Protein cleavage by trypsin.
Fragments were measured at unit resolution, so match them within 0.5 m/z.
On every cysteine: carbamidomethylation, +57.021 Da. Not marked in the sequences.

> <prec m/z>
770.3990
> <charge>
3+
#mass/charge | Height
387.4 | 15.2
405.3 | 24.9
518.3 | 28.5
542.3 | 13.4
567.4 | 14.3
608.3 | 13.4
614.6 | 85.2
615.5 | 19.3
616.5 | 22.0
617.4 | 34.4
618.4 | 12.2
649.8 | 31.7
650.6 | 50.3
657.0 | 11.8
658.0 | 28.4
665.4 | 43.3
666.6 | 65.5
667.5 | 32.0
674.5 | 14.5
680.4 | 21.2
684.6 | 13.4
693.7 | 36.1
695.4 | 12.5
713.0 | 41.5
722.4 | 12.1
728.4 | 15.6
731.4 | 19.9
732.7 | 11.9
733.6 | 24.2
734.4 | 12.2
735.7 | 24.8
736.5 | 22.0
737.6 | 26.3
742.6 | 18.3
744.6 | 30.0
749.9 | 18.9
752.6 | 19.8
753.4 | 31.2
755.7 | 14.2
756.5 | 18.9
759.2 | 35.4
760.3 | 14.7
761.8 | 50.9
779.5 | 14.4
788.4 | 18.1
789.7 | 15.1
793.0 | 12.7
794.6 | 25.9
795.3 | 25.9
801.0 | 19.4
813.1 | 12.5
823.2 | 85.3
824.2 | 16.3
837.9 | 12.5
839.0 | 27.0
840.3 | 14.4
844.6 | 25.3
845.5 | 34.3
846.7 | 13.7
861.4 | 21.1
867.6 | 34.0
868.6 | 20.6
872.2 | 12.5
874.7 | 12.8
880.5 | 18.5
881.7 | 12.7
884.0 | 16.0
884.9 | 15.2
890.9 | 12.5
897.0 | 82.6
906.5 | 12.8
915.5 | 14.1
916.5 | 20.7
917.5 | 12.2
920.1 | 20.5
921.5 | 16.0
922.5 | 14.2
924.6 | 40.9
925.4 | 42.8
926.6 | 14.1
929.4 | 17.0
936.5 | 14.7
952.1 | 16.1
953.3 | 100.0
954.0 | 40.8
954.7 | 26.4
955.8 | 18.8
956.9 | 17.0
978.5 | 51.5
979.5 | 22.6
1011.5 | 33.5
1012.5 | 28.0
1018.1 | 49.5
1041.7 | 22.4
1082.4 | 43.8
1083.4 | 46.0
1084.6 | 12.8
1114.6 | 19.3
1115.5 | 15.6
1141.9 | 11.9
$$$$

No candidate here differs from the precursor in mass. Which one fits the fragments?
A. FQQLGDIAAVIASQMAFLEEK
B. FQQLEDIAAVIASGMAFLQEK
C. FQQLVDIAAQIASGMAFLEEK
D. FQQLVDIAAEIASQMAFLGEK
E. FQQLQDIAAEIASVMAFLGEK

Chosen: C (FQQLVDIAAQIASGMAFLEEK).

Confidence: secure, 99%
Ions assigned:
- y3, 405.3
- y4, 518.3
- b11++, 614.6
- b5, 616.5
- b12++, 649.8
- y5, 665.4
- b13++, 693.7
- b14-H2O++, 713.0
- b6, 731.4
- y14++, 733.6
- b16++, 823.2
- b7, 844.6
- y7, 867.6
- y7 isotope, 868.6
- b8, 915.5
- y8, 924.6
- b18++, 953.3
- y18++, 954.0
- y9, 1011.5
- y10 or b20++, 1082.4
- b10, 1114.6
- b10 isotope, 1115.5